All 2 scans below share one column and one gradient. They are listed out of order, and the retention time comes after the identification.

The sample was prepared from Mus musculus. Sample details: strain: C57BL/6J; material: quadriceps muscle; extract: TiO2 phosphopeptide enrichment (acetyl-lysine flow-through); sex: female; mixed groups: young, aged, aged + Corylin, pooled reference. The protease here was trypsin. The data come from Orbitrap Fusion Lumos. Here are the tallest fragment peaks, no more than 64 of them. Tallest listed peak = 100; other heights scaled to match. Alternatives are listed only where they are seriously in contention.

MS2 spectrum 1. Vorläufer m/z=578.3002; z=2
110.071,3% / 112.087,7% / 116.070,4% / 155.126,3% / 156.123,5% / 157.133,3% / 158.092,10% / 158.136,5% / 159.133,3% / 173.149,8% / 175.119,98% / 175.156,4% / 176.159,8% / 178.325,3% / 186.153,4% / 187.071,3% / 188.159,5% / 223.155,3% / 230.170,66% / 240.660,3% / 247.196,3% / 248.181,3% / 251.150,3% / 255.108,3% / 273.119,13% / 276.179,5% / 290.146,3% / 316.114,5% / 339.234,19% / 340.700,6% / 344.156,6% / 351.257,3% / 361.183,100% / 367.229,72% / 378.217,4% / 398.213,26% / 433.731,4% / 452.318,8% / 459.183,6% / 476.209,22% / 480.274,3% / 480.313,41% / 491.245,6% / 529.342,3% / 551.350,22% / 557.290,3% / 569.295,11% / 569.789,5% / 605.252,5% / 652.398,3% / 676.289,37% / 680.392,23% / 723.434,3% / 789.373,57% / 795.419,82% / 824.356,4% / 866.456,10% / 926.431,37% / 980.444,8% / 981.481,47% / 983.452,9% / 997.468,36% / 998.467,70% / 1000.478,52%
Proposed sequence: (+229.16)-HIAEDADR (prob. 99%)
What each peak is: y3 = 361.18, y1 = 175.12, b5 = 795.42, b1 = 367.23, cleaved tag = 230.17, y7 = 789.37, b7 = 981.48, b2 = 480.31, y6 = 676.29, b5^2 = 398.21, b4 = 680.39, y4 = 476.21, b3 = 551.35, a1 = 339.23, y2-NH3 = 273.12, precursor-H2O^2 = 569.30, y1-NH3 = 158.09, b6 = 866.46, a2 = 452.32, imm(R-NH3) = 112.09, b7^2 = 491.25, y4-NH3 = 459.18, y3-NH3 = 344.16, b4^2 = 340.70, int. AED = 316.11, precursor-NH3^2 = 569.79, y5 = 605.25, b6^2 = 433.73, a4 = 652.40, y2 = 290.15, int. DA = 187.07, imm(H) = 110.07
tR = 14.1 min

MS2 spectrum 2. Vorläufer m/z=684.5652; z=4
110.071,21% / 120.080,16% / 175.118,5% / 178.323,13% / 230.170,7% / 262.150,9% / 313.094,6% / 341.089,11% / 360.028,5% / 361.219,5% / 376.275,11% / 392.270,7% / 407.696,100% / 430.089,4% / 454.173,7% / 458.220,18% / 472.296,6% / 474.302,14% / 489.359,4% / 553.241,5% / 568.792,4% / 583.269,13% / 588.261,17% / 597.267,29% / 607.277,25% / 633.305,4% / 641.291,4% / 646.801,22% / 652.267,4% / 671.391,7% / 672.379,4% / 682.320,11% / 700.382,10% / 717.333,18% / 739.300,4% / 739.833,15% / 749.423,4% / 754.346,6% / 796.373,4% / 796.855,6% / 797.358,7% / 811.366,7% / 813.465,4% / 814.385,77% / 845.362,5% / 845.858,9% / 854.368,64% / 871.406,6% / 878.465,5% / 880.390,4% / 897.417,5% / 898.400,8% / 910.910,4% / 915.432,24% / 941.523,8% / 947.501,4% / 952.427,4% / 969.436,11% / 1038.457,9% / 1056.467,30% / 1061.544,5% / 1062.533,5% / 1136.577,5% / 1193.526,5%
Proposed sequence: (+229.16)-LC(+45.99)DFGSASHVADNDITPY(+79.97)LVSR (prob. 99%)
What each peak is: y6^2 = 407.70, y6 = 814.39, b14^2 = 854.37, b8 = 1056.47, b9^2 = 597.27, b3 = 607.28, y7 = 915.43, b10^2 = 646.80, imm(H) = 110.07, y7^2 = 458.22, y5 = 717.33, b9-H2O^2 = 588.26, imm(F) = 120.08, b12^2 = 739.83, y4 = 474.30, int. PY(+79.97) = 341.09, b11^2 = 682.32, b7 = 969.44, b8-H2O = 1038.46, b14-NH3^2 = 845.86, y2 = 262.15, b6 = 898.40, y6-NH3 = 797.36, cleaved tag = 230.17, int. PY(+79.97)L = 454.17, b5 = 811.37, b4 = 754.35, int. PY(+79.97)-CO = 313.09, b13^2 = 796.86, y1 = 175.12, b14-H2O^2 = 845.36, int. PY(+79.97)LV = 553.24, y3 = 361.22, b9 = 1193.53, y7-H2O = 897.42, y6-H2O = 796.37, b16-H2O^2 = 952.43, b6-H2O = 880.39, b15^2 = 910.91
tR = 72.8 min